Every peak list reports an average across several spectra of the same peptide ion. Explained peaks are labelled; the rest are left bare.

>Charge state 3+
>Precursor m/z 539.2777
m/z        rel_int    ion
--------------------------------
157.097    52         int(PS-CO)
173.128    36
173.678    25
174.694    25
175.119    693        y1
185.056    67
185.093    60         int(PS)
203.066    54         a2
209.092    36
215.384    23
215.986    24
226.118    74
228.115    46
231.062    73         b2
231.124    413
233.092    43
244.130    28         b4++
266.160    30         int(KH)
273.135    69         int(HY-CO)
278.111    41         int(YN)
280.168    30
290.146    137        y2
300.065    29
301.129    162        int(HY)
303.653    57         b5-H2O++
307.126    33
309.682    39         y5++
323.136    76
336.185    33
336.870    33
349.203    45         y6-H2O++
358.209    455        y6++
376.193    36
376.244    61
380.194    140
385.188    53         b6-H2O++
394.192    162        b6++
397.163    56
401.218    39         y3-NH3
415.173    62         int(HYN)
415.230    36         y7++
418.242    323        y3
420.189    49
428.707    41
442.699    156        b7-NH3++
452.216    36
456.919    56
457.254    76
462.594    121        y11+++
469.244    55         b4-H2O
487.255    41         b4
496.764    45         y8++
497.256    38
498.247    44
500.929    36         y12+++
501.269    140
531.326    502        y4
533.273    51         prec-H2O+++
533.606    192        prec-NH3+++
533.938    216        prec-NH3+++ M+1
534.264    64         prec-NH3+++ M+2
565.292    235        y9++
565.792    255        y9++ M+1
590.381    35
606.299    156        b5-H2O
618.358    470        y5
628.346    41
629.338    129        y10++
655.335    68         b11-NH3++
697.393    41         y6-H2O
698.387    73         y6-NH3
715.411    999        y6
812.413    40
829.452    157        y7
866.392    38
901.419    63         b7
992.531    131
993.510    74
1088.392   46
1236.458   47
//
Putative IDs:
- DDKKHYNPSLKDR (99%)
PTMs: none
Formula: C69H110N22O23
Calculated monoisotopic mass: 1614.8114 Da
Share of listed intensity explained: 75%

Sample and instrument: The data were collected using HCD fragmentation.